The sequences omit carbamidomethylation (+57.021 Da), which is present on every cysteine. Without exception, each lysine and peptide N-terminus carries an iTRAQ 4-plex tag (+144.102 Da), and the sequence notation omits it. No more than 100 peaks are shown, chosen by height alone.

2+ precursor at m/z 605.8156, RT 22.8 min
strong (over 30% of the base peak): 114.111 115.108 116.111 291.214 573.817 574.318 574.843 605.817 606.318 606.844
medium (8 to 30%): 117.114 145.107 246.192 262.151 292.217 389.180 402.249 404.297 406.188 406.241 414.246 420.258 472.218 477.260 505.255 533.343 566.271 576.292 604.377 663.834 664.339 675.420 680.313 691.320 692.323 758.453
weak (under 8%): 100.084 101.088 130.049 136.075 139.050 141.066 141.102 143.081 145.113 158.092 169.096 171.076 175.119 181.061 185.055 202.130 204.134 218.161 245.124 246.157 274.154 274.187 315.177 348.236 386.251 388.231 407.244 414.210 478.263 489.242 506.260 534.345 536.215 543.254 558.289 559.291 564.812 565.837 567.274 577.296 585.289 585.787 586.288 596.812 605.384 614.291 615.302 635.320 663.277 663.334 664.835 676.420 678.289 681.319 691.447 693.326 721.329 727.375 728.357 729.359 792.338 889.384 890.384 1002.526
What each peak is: y1 +K 291.214, y2 +E 420.258, y3 +L 533.343, y5 +AA 675.420, b1 +E 274.154, b2 +D 389.180, b3 +M(ox) 536.215, b5 +AA 678.289, y1-NH3 274.187, y2-H2O 402.249, y6-CH4SO 758.453, b3-CH4SO 472.218, b4-CH4SO 543.254, b5-CH4SO 614.291, b6-CH4SO 727.375, a1 246.157, prec-CH4SO^2 573.817, prec-H2O^2 596.812, prec^2 605.817, reporter ion 114.111, reporter ion 115.108, reporter ion 116.111, reporter ion 117.114, y1 iso1 292.217, y3 iso1 534.345, prec-CH4SO^2 iso1 574.318, prec^2 iso1 606.318, y5 iso1 676.420
Best hit: EDM(ox)AALEK
Estimated confidence: firm, 99%
Competing matches: -
Modifications: oxidation on M3
Chemical formula: C45[13C]6H87N11[15N]2O18S
Mass error: +1.0 ppm
Matched intensity: 52%
Bond coverage: 6 of 7
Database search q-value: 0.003
Precursor neutral mass: 1209.617 Da

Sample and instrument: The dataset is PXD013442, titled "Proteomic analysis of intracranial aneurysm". The sample under study is from Homo sapiens. Sample details: material: brain vessel tissue; groups in itraq mix: control and three intracranial aneurysm subgroups (pooled). The protein sample was treated with trypsin for digestion. Instrument: LTQ Orbitrap; fragmentation: HCD.